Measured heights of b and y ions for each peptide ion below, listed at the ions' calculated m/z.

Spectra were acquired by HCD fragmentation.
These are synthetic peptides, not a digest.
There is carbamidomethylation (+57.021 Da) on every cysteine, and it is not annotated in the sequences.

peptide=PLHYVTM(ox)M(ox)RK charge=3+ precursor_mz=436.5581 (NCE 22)
147.113 2 y1
211.144 15 b2
305.671 3 b5^2
348.203 6 b3
349.670 4 y5^2
356.195 1 b6^2
399.204 3 y6^2
450.249 2 y3
480.736 24 y7^2
511.266 4 b4
549.265 100 y8^2
581.281 1 b9^2
597.285 3 y4
605.807 31 y9^2
610.335 2 b5
698.332 4 y5
797.401 3 y6
960.464 2 y7

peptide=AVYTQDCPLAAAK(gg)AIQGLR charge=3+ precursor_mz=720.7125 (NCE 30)
171.113 60 b2
175.119 27 y1
288.203 4 y2
334.176 20 b3
345.224 44 y3
435.224 14 b4
450.275 19 y7^2
473.283 54 y4
485.793 23 y8^2
521.312 17 y9^2
556.830 7 y10^2
586.367 45 y5
613.372 3 y11^2
657.404 100 y6
661.899 58 y12^2
678.309 4 b6
741.914 37 y13^2
799.428 24 y14^2
838.340 5 b7
863.457 24 y15^2
899.542 53 y7
913.981 41 y16^2
970.579 64 y8
995.512 36 y17^2
1041.616 85 y9
1112.653 52 y10
1190.551 3 b11
1225.738 9 y11
1322.790 50 y12
1482.821 4 y13

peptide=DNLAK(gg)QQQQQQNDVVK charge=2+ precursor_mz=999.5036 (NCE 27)
147.113 25 y1
230.077 65 b2
246.181 44 y2
343.161 100 b3
345.250 28 y3
414.198 50 b4
460.277 28 y4
574.320 42 y5
656.336 64 b5
702.378 51 y6
712.847 3 b11^2
784.395 51 b6
792.908 85 y12^2
827.382 18 b13^2
828.427 62 y13^2
830.437 68 y7
884.969 30 y14^2
912.453 32 b7
926.451 12 b15^2
941.990 18 y15^2
958.495 68 y8
1040.512 23 b8
1086.554 73 y9
1168.571 19 b9
1214.612 89 y10
1296.629 13 b10
1342.671 100 y11
1424.688 11 b11
1584.809 30 y12
1655.846 10 y13
1752.826 5 b14

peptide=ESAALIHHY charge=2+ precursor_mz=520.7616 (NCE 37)
182.081 4 y1
217.082 8 b2
285.145 3 y4^2
288.119 8 b3
319.140 100 y2
341.687 6 y5^2
359.156 4 b4
377.206 5 y6^2
412.724 1 y7^2
456.199 31 y3
569.283 12 y4
682.367 9 y5
753.404 8 y6
824.441 4 y7
911.473 1 y8

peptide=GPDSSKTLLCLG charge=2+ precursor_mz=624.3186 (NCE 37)
155.081 41 b2
189.123 80 y2
270.108 52 b3
349.154 33 y3
357.140 20 b4
393.703 5 b8^2
444.173 17 b5
450.245 4 b9^2
572.267 36 b6
673.315 37 b7
786.399 87 b8
804.465 5 y7
891.497 5 y8
899.483 100 b9
978.529 4 y9
1059.514 49 b10
1093.556 5 y10

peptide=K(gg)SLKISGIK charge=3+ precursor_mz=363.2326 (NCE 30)
147.113 63 y1
259.171 5 y5^2
260.197 11 y2
317.218 23 y3
323.218 11 y6^2
379.760 11 y7^2
386.240 46 b6^2
404.250 100 y4
423.276 34 y8^2
443.261 7 b3
517.334 64 y5
645.429 38 y6
758.513 20 y7
771.472 21 b6
845.545 39 y8

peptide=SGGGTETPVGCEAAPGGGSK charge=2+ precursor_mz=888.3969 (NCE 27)
147.113 1 y1
234.145 1 y2
259.104 1 b4
291.166 1 y3
348.188 2 y4
360.151 4 b5
405.209 3 y5
489.194 8 b6
502.262 78 y6
573.299 12 y7
590.242 21 b7
593.780 12 y13^2
644.304 12 y14^2
687.294 2 b8
759.349 1 y16^2
773.379 6 y9
786.363 10 b9
816.370 2 y18^2
843.384 2 b10
933.409 6 y10
990.431 28 y11
1003.415 2 b11
1089.499 4 y12
1132.458 2 b12
1186.552 100 y13
1203.495 3 b13
1274.532 15 b14
1287.600 24 y14
1416.642 7 y15

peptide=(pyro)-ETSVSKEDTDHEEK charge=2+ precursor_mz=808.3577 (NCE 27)
147.113 10 y1
276.155 36 y2
399.187 18 b4
405.198 16 y3
486.219 26 b5
542.257 72 y4
565.752 16 y9^2
606.262 14 b11^2
609.268 52 y10^2
657.284 14 y5
658.802 12 y11^2
670.784 39 b12^2
702.318 23 y12^2
735.305 100 b13^2
743.357 21 b7
758.332 35 y6
858.384 30 b8
873.358 33 y7
959.432 4 b9
1002.401 57 y8
1074.459 61 b10
1130.496 26 y9
1211.517 23 b11
1217.528 52 y10
1340.560 31 b12

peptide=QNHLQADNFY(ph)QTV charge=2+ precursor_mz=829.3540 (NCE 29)
118.086 13 y1
219.134 86 y2
347.193 12 y3
380.168 16 b3
461.212 15 b8^2
493.252 28 b4
534.747 44 b9^2
621.310 55 b5
656.261 64 b10^2
692.347 34 b6
720.291 30 b11^2
807.374 35 b7
921.417 36 b8
1068.486 100 b9
1311.515 10 b10

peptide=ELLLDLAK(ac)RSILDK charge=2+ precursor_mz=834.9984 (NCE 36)
147.113 22 y1
243.134 100 b2
262.140 34 y2
356.218 32 b3
375.224 20 y3
469.302 2 b4
486.795 1 y8^2
488.308 3 y4
543.338 9 y9^2
575.340 4 y5
584.329 7 b5
600.851 4 y10^2
657.393 10 y11^2
697.413 2 b6
713.935 11 y12^2
731.441 10 y6
770.477 2 y13^2
901.547 14 y7
938.556 1 b8
972.584 27 y8
1085.668 29 y9
1094.657 4 b9
1181.689 7 b10
1200.695 46 y10
1294.773 7 b11
1313.779 31 y11
1407.857 5 b12
1426.863 11 y12
1522.884 8 b13

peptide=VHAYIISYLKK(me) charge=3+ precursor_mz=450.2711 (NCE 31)
161.128 14 y1
237.135 30 b2
283.189 7 y4^2
289.223 19 y2
308.172 27 b3
326.705 9 y5^2
383.247 4 y6^2
402.307 25 y3
439.789 4 y7^2
471.235 38 b4
521.321 3 y8^2
556.839 6 y9^2
565.371 27 y4
584.319 48 b5
625.369 5 y10^2
652.403 100 y5
697.403 4 b6
765.487 29 y6
784.435 1 b7
878.571 13 y7
1041.634 3 y8